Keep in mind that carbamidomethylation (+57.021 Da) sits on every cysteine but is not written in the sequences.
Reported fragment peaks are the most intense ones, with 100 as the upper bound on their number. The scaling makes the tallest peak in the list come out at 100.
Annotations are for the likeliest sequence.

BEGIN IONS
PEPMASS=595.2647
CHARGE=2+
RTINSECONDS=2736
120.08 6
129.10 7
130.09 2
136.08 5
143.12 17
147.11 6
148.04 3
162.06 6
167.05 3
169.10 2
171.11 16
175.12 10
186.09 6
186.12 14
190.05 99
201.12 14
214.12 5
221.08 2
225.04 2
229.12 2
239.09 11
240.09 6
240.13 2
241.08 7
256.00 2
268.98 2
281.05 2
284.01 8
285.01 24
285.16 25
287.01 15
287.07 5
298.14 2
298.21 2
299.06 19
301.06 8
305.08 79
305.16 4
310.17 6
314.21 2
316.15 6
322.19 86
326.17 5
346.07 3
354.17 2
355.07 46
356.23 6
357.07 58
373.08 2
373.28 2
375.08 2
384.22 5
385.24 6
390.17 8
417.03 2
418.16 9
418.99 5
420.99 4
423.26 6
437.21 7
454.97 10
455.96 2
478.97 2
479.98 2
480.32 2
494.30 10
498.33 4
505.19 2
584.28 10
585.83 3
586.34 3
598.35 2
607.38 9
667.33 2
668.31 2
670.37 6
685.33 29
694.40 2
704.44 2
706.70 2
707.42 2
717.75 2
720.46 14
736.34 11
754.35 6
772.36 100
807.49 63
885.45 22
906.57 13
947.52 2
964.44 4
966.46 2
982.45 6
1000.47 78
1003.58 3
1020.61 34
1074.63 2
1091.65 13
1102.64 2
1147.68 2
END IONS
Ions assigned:
175.12: y1
322.19: y2
437.21: y3
584.28: y4
685.33: y5
772.36: y6
885.45: y7
1000.47: y8
190.05: b1
305.08: b2
418.16: b3
505.19: b4
305.16: y2-NH3
668.31: y5-NH3
754.35: y6-H2O
982.45: y8-H2O
241.08: b2-CH4SO
287.07: b2-H2O
354.17: b3-CH4SO
162.06: a1
390.17: a3
201.12: int. LS
229.12: int. DL
298.14: int. DLS-H2O
316.15: int. DLS
120.08: Imm-F
Top candidate: [Acetyl]-M[Oxidation]DLSTFDFR [confident, 99%]
PTMs: acetylation on the N-terminus and oxidation on M1
Calculated mass: 1188.5121 Da
Precursor mass error: +2.3 ppm
Matched intensity: 50%
Source protein: Methyl-CpG-binding domain protein 3 (MBD3, O95983)
Taxon: Homo sapiens
Observed mass: 1188.515 Da
Order not shown by the fragments: none

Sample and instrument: Organism of origin: Homo sapiens. Note that fragmentation was by HCD.